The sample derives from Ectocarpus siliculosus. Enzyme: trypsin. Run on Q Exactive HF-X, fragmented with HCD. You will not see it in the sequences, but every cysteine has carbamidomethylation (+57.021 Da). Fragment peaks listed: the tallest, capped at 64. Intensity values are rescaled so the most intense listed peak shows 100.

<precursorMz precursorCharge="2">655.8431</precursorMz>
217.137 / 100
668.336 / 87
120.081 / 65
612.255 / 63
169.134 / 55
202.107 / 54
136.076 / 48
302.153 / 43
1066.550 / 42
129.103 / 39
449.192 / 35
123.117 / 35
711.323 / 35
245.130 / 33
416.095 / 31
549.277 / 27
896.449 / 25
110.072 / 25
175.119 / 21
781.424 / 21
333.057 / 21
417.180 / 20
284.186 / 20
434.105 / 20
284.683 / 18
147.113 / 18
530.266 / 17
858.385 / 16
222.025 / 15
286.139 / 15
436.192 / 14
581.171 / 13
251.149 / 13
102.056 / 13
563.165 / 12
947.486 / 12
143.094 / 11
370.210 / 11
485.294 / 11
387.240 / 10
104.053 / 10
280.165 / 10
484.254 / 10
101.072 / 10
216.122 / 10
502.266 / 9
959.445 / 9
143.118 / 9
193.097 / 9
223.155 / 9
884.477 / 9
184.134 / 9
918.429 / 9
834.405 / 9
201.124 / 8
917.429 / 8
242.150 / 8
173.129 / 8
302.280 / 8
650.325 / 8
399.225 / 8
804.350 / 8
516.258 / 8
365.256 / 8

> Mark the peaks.
y3 = 370.210; y5 = 484.254; y7 = 668.336; y8 = 781.424; y9 = 896.449; y11 = 1066.550; b2 = 245.130; b3 = 302.153; b5 = 530.266; y1-H2O = 102.056; y7-H2O = 650.325; a2 = 217.137; internal-GLD = 286.139; internal-GLDL = 399.225; internal-MGLD = 417.180; internal-PSGGH = 436.192; internal-PSGGHL = 549.277; M immonium = 104.053; H immonium = 110.072

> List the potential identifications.
IMGLDLPSGGHLT [99%]

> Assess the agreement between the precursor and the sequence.
By calculation the m/z is 655.8423, which means an error of +1.2 ppm.

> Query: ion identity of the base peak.
m/z 217.137 = a2; the first 2 residues (IM), charge 1+, minus CO.

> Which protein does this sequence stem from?
Serine hydroxymethyltransferase (SHMT2, D8LL78), residues 178 to 190.

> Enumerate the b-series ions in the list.
b2, b3 and b5.